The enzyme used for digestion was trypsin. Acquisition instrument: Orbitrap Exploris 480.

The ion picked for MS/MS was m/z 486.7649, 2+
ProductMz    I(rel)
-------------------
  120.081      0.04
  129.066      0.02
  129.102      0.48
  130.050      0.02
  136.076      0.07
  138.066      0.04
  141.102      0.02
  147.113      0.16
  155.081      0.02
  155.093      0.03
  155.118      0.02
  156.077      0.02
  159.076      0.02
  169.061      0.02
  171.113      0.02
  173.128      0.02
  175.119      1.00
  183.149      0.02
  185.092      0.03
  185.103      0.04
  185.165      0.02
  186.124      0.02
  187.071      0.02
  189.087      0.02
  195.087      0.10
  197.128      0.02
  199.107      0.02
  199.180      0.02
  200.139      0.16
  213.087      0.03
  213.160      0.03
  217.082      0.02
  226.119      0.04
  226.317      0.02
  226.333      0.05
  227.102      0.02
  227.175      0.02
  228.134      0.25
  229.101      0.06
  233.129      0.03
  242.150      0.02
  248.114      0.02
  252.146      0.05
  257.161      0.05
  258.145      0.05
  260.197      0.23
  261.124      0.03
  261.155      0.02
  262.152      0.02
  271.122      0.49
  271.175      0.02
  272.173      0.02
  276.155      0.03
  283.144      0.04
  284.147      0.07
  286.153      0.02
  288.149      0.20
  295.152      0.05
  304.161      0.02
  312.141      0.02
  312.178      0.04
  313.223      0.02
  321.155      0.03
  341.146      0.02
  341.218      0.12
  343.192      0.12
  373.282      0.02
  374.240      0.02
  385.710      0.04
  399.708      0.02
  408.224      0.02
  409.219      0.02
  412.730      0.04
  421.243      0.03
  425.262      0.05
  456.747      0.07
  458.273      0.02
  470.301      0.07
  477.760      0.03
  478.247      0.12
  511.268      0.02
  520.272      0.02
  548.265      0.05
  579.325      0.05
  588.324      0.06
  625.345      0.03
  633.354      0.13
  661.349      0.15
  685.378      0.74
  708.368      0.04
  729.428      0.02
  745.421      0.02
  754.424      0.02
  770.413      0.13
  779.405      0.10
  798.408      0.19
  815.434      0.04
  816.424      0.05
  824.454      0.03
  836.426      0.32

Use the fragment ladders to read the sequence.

For the precursor at m/z 486.7649 in charge state 2+, the neutral mass is 971.515 Da.

y ions, from the C-terminus, starting at water plus a proton (19.018):
y1 175.119: +156.101 = R
y2 312.178: +137.059 = H
y3 425.262: +113.084 = L/I
y4 588.324: +163.062 = Y
y5 685.378: +97.054 = P
MH+ exceeds the last y ion by 287.14, corresponding to a mass that would fit M + R, or T + W

The b-ion series, read from the N-terminus, with a start of 1.007 (one proton):
b2 288.149: +287.142 = a mass that would fit M + R, or T + W
b4 548.265: +260.116 = a mass that would fit L/I + M(+15.99), or P + Y
b5 661.349: +113.084 = L/I
b6 798.408: +137.059 = H
Gap from the last b ion to MH+ - H2O: 156.10 = R

What the steps support is {287.142}PYLHR; they leave the rest open. Any L could be I.

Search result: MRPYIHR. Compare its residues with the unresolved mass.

- MR: calculated 287.142, observed 287.142
Peptide mass: 971.512 Da (calculated).

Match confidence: firm
Labelled peaks:
mz,ion
136.076,imm Y
175.119,y1
233.129,internal PY-28
261.124,internal PY
271.122,b2-17
286.153,y4-17^2
288.149,b2
295.152,y2-17
312.178,y2
343.192,y5^2
399.708,b6^2
412.730,y6-17^2
421.243,y6^2
425.262,y3
477.760,p-18^2
478.247,p-17^2
511.268,internal PYIH
520.272,a4
548.265,b4
588.324,y4
633.354,a5
661.349,b5
685.378,y5
770.413,a6
798.408,b6
824.454,y6-17